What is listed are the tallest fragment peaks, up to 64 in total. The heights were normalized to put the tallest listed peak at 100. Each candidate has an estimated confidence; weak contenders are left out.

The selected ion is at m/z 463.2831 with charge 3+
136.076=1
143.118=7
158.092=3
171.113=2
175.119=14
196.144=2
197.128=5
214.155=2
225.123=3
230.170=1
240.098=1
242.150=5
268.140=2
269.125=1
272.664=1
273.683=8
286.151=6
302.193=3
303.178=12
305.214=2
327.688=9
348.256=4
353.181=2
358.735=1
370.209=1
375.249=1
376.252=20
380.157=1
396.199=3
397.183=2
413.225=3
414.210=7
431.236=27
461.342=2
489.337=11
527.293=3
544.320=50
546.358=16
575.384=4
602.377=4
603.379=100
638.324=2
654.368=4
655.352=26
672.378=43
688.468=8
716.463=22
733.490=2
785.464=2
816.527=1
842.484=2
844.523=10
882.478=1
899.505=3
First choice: [+304.2071]-ALGGLQLQQR [high, 99%]
Formula: C54[13C]7H107N17[15N]2O17; Share of listed intensity explained: 88%; Backbone bonds with an ion: 9 of 9; Source protein: Tenascin-R (Tnr, Q8BYI9); Residues: 363-372; Organism: Mus musculus
Annotated peaks: 603.379 -> b4 | 544.320 -> y4 | 672.378 -> y5 | 431.236 -> y3 | 655.352 -> y5-NH3 | 716.463 -> b5 | 376.252 -> b1 | 546.358 -> b3 | 175.119 -> y1 | 303.178 -> y2 | 489.337 -> b2 | 844.523 -> b6 | 688.468 -> a5 | 414.210 -> y3-NH3 | 143.118 -> internal LG-CO | 286.151 -> y2-NH3 | 242.150 -> internal LQ | 575.384 -> a4 | 348.256 -> a1 | 527.293 -> y4-NH3 | 413.225 -> y3-H2O | 899.505 -> y8 | 158.092 -> y1-NH3 | 305.214 -> tag ion | 785.464 -> y6 | 171.113 -> internal LG | 214.155 -> internal LQ-CO | 461.342 -> a2 | 842.484 -> y7 | 816.527 -> a6 | 370.209 -> internal QLQ | 882.478 -> y8-NH3 | 272.664 -> y4++

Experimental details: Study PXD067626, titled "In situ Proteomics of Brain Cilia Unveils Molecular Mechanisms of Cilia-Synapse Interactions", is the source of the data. The biological source of the sample is Mus musculus. Streptavidin bead enrichment of biotinylated proteins, on-bead trypsin digestion, TMTpro labelling, pooling, high-pH reversed-phase fractionation (6 or 12 fractions); nanoLC on Accucore C18 with FAIMS on Orbitrap Exploris 480 or Ascend, HCD MS2. Recorded for this sample: extract: streptavidin-enriched biotinylated proteins; fraction: fraction 9. The proteins underwent trypsin digestion. The experiment used HCD for fragmentation.